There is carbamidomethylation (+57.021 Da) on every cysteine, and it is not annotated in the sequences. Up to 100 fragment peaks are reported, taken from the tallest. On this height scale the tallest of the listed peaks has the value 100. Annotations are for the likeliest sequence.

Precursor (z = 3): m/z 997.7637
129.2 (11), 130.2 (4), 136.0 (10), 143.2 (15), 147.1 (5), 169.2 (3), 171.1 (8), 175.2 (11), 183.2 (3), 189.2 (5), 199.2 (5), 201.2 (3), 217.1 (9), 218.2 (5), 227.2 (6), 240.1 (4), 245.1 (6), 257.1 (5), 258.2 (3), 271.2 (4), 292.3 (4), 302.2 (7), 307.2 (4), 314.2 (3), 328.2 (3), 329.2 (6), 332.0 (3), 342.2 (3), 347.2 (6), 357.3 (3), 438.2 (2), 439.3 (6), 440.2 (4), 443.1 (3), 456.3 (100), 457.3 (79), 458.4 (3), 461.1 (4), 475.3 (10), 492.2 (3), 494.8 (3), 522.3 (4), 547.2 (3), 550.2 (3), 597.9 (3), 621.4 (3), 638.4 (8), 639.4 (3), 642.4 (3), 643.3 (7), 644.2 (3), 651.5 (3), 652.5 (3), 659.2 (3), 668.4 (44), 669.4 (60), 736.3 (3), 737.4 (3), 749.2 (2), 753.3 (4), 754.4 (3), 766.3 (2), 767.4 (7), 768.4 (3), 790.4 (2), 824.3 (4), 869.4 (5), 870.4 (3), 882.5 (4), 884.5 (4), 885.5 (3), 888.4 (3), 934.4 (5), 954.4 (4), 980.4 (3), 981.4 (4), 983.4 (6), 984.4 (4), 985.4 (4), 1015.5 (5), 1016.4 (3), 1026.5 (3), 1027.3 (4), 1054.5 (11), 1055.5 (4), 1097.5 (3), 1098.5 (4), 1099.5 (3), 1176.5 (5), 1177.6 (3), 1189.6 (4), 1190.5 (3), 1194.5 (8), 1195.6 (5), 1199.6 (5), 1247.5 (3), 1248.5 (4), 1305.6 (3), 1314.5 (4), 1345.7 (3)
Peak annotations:
ion	m/z
y1	147.1
y3	347.2
y4	475.3
y5	638.4
y6	767.4
y7	882.5
y8	983.4
y9	1098.5
y11	1314.5
y24^2	1345.7
b2	171.1
b3	302.2
b7	643.3
b9	869.4
b11	1054.5
y1-H2O	129.2
y2-NH3	201.2
y3-H2O	329.2
y5-NH3	621.4
a2	143.2
imm Y	136.0
y5+i	639.4
b7+i	644.2
y6+i	768.4
b9+i	870.4
y8+i	984.4
y9+i	1099.5
Sequence: GLMAGGRPEGQYSEDEDTDTDEYKEAK [0.99]
Molecular formula: C123H187N33O52S | Matched intensity: 23% | Backbone bonds with an ion: 14 of 26 | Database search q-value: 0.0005 | Organism: Homo sapiens | Neutral mass: 2990.269 Da

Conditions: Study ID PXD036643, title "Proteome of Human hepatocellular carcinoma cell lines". The sample material stems from Homo sapiens. Experimental condition: run type: fraction series; strain: HCCLM3; material: cultured cells; health: hepatocellular carcinoma; medium: DMEM with 10% fetal bovine serum; extract: whole-cell lysate tryptic peptides, high-pH reversed-phase fractionated; fraction: 1. Protease: trypsin. Fragmentation by HCD; spectra measured on Q Exactive HF. Fragment tolerance: 0.5 m/z.